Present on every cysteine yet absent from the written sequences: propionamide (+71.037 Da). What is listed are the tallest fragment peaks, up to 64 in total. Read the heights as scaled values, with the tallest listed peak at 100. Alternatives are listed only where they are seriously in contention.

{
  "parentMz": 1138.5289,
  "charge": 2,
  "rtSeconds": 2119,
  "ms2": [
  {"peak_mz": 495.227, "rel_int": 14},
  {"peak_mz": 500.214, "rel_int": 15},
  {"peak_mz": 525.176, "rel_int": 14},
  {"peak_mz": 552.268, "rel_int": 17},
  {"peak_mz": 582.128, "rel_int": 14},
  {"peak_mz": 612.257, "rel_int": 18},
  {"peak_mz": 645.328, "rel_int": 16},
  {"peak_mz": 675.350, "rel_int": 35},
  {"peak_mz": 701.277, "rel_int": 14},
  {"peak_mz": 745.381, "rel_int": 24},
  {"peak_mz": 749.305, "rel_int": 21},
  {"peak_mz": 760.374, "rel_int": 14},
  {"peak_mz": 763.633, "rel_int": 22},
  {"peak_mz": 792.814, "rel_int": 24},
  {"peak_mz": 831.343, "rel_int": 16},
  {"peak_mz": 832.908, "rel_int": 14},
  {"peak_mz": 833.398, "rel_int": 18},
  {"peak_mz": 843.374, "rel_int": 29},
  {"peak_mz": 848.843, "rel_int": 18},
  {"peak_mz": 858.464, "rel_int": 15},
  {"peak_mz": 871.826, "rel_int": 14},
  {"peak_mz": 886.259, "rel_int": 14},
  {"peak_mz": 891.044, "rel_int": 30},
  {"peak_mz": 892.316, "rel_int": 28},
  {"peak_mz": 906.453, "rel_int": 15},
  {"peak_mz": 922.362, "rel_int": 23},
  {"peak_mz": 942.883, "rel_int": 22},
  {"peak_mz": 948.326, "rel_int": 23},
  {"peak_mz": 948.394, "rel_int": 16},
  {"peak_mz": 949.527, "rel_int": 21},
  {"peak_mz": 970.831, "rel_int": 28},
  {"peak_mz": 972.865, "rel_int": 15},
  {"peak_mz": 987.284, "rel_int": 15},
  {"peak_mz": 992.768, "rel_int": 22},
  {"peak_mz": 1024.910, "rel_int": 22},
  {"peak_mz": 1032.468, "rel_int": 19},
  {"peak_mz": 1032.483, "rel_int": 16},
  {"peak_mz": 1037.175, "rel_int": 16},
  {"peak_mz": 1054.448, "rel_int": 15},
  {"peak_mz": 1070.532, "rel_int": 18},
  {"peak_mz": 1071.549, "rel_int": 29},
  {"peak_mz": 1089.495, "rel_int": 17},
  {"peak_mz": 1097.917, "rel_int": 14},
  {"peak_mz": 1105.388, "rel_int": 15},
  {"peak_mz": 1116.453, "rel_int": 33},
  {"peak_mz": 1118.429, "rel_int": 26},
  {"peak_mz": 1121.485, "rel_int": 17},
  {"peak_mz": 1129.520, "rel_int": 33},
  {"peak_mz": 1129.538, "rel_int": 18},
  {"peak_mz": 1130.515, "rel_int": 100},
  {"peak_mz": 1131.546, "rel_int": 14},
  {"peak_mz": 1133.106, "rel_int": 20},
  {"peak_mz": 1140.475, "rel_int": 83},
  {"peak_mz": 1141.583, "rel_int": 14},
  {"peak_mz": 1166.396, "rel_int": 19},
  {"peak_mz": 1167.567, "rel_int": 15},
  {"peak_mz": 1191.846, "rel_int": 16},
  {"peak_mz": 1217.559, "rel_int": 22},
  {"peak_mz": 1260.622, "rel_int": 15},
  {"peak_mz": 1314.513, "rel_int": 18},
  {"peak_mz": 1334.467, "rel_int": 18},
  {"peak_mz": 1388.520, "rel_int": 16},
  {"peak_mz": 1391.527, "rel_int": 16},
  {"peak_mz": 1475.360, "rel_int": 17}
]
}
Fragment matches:
b6	612.26
b13-NH3^2+	701.28
y6	745.38
y13-NH3^2+	760.37
y14^2+	832.91
y7	858.46
y9	1070.53
p-H2O^2+	1129.52
Shortlist:
  VDNAPDQQNSHPDLAQEEIR | 60%
  another sequence or form | 40%
Measured neutral mass: 2275.043 Da

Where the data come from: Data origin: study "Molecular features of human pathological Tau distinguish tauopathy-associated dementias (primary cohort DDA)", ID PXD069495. Source organism: Homo sapiens. Experimental condition: material: cerebral cortex; clinical group: chronic traumatic encephalopathy; extract: sarkosyl-insoluble fraction. Protease for the digest: trypsin. What were the spectra measured on? timsTOF Pro.